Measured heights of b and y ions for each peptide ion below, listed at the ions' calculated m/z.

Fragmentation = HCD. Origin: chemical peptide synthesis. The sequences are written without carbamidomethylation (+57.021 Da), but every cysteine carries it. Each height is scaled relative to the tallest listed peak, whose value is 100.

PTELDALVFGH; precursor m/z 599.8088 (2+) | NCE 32
[156.077, 91] [y1];
[199.108, 50] [b2];
[213.098, 72] [y2];
[328.150, 49] [b3];
[360.167, 100] [y3];
[441.234, 18] [b4];
[459.235, 43] [y4];
[556.261, 20] [b5];
[572.319, 19] [y5];
[627.298, 14] [b6];
[643.356, 31] [y6];
[740.383, 14] [b7];
[758.383, 38] [y7];
[839.451, 4] [b8];
[871.467, 33] [y8];
[986.519, 1] [b9];
[1000.510, 33] [y9];
[1101.557, 35] [y10]

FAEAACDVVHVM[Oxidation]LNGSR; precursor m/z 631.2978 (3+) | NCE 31
[175.119, 31] [y1];
[219.113, 100] [b2];
[348.155, 29] [b3];
[419.193, 10] [b4];
[433.215, 11] [y4];
[465.235, 33] [y8(2+)];
[514.769, 17] [y9(2+)];
[546.299, 12] [y5];
[564.303, 25] [y10(2+)];
[621.817, 47] [y11(2+)];
[693.335, 30] [y6];
[701.832, 63] [y12(2+)];
[737.350, 73] [y13(2+)];
[772.869, 67] [y14(2+)];
[792.403, 25] [y7];
[837.390, 67] [y15(2+)];
[872.909, 32] [y16(2+)];
[929.462, 53] [y8];
[1028.531, 24] [y9];
[1242.626, 10] [y11]

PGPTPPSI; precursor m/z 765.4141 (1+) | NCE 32
[155.081, 3] [b2];
[219.134, 1] [y2];
[252.134, 2] [b3];
[316.187, 7] [y3];
[353.182, 5] [b4];
[413.239, 100] [y4];
[450.235, 6] [b5];
[514.287, 2] [y5];
[611.340, 4] [y6];
[634.320, 2] [b7];
[668.361, 4] [y7]

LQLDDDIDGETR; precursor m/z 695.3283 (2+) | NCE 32
[175.119, 5] [y1];
[242.150, 74] [b2];
[276.167, 18] [y2];
[355.234, 5] [b3];
[405.209, 2] [y3];
[462.231, 45] [y4];
[577.258, 22] [y5];
[690.342, 24] [y6];
[700.315, 1] [b6];
[805.369, 21] [y7];
[920.396, 28] [y8];
[1035.422, 50] [y9];
[1148.507, 100] [y10];
[1276.565, 2] [y11]

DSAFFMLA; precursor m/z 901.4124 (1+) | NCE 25
[203.139, 7] [y2];
[274.103, 8] [b3];
[334.180, 5] [y3];
[421.172, 30] [b4];
[481.248, 19] [y4];
[568.240, 54] [b5];
[628.316, 5] [y5];
[699.281, 100] [b6];
[812.365, 78] [b7]

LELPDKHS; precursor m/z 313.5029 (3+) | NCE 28
[106.050, 9] [y1];
[243.109, 52] [y2];
[243.134, 20] [b2];
[292.145, 78] [y5(2+)];
[348.687, 9] [y6(2+)];
[371.204, 20] [y3];
[413.209, 5] [y7(2+)];
[486.231, 18] [y4];
[583.283, 100] [y5]

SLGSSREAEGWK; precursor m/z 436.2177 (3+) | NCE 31
[147.113, 14] [y1];
[201.123, 12] [b2];
[258.145, 1] [b3];
[333.192, 3] [y2];
[390.214, 7] [y3];
[481.738, 2] [y8(2+)];
[519.256, 1] [y4];
[525.254, 5] [y9(2+)];
[553.765, 100] [y10(2+)];
[590.293, 1] [y5];
[610.307, 6] [y11(2+)];
[719.336, 2] [y6]

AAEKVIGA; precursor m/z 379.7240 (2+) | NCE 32
[143.081, 71] [b2];
[147.076, 100] [y2];
[260.160, 23] [y3];
[272.124, 11] [b3];
[400.219, 22] [b4];
[487.324, 37] [y5];
[499.287, 63] [b5];
[612.372, 11] [b6];
[616.366, 39] [y6];
[669.393, 7] [b7];
[687.404, 16] [y7]

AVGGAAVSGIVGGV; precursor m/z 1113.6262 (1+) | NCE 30
[331.198, 13] [y4];
[356.193, 35] [b5];
[427.230, 100] [b6];
[526.298, 48] [b7];
[588.335, 12] [y7];
[613.330, 37] [b8];
[670.352, 39] [b9];
[687.404, 10] [y8];
[783.436, 60] [b10];
[882.504, 13] [b11]

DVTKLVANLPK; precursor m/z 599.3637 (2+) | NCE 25
[147.113, 3] [y1];
[215.103, 24] [b2];
[244.166, 100] [y2];
[316.150, 16] [b3];
[357.250, 10] [y3];
[421.243, 1] [b8(2+)];
[441.792, 23] [y8(2+)];
[444.245, 9] [b4];
[471.293, 9] [y4];
[477.785, 2] [b9(2+)];
[492.316, 95] [y9(2+)];
[541.850, 27] [y10(2+)];
[542.330, 24] [y5];
[557.329, 21] [b5];
[641.398, 44] [y6];
[656.398, 14] [b6];
[727.435, 5] [b7];
[754.482, 48] [y7];
[841.478, 5] [b8];
[882.577, 12] [y8];
[954.562, 16] [b9];
[983.625, 13] [y9]

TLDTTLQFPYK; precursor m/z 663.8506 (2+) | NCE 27
[147.113, 4] [y1];
[215.139, 39] [b2];
[310.176, 3] [y2];
[330.166, 17] [b3];
[407.229, 25] [y3];
[431.214, 6] [b4];
[532.261, 2] [b5];
[554.297, 21] [y4];
[645.345, 2] [b6];
[682.356, 13] [y5];
[773.404, 1] [b7];
[795.440, 22] [y6];
[896.488, 20] [y7];
[920.472, 2] [b8];
[997.535, 25] [y8];
[1112.562, 100] [y9];
[1225.646, 2] [y10]